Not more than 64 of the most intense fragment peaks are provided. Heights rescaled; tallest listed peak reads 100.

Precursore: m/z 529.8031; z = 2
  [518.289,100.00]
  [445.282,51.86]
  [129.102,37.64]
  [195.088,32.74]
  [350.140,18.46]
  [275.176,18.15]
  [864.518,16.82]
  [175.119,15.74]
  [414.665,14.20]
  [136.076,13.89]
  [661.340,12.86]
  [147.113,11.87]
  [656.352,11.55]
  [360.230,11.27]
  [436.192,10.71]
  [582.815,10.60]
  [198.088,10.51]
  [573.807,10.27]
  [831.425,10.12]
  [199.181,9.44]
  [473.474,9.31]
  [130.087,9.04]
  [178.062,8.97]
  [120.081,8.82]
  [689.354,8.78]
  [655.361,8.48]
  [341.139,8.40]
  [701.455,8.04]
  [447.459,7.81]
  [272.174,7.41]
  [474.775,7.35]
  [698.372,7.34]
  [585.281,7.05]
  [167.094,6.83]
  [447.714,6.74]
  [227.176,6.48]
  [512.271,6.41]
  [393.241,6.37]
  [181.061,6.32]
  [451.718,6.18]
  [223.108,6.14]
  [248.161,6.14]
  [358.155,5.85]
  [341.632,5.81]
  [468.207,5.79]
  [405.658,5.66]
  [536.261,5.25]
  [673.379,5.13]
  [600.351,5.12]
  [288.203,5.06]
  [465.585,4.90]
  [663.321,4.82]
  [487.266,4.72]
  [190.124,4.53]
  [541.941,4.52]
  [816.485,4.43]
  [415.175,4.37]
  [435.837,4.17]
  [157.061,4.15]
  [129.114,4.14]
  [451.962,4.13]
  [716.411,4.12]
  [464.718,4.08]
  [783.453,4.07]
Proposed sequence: GHYGVALLTK
P(correct): 99%
PTMs: none | Elemental formula: C49H79N13O13 | Intensity explained: 24% | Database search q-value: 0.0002 | Observed mass: 1057.592 Da
Explained peaks:
129.102  y1-H2O
130.087  y1-NH3
136.076  immonium Y
147.113  y1
167.094  a2
195.088  b2
248.161  y2
358.155  b3
415.175  b4
585.281  b6
698.372  b7
701.455  y7
864.518  y8

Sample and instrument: Proteolytic enzyme: trypsin. MS instrument: LTQ Orbitrap Elite | fragmentation: HCD.